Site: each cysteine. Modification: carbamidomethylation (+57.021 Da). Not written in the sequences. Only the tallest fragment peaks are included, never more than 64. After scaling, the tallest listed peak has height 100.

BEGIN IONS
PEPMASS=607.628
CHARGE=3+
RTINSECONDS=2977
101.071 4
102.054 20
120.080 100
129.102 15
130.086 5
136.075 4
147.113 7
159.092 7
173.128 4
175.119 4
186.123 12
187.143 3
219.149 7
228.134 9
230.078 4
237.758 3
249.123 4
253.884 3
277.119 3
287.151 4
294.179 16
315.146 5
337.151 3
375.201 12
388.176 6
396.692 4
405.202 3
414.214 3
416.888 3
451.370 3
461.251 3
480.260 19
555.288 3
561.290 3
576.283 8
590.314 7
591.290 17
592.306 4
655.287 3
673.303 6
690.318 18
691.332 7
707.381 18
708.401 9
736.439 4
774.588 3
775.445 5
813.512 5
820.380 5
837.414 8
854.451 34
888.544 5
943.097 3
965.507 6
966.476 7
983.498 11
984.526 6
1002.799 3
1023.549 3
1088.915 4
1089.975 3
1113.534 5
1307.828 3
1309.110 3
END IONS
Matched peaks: 147.113 (y1 +K) | 294.179 (y2 +F) | 480.260 (y3 +W) | 707.381 (y5 +VQ) | 854.451 (y6 +F) | 983.498 (y7 +E) | 186.123 (b2 +GK) | 461.251 (b4 +FQ) | 576.283 (b5 +D) | 690.318 (b6 +N) | 129.102 (y1-18) | 130.086 (y1-17) | 591.290 (y4-17) | 837.414 (y6-17) | 966.476 (y7-17) | 1113.534 (y8-17) | 673.303 (b6-17) | 337.151 (b6-17^2) | 228.134 (internal VQ) | 230.078 (internal DN) | 249.123 (internal FE-28) | 277.119 (internal FE) | 287.151 (internal QW-28) | 315.146 (internal QW) | 375.201 (internal FVQ) | 414.214 (internal VQW) | 101.071 (Q immonium) | 102.054 (E immonium) | 120.080 (F immonium) | 159.092 (W immonium)
Peptide call: GKFQDNFEFVQWFK as its M+1 isotope - strong, 85%; alternatively GKFQDN[+0.9840]FEFVQWFK - very weak, 5%
Formula: C89H118N20O22; Calculated monoisotopic mass: 1818.8730 Da; Explained intensity: 73%; Cleavages seen: 10 of 13; Protein: Microtubule-associated protein RP/EB family member 1 (MAPRE1, Q15691); Protein positions: 99-112; Measured neutral mass: 1819.862 Da (M+1 peak)

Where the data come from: Species of origin: Homo sapiens. The digestion used trypsin. Ions fragmented via HCD.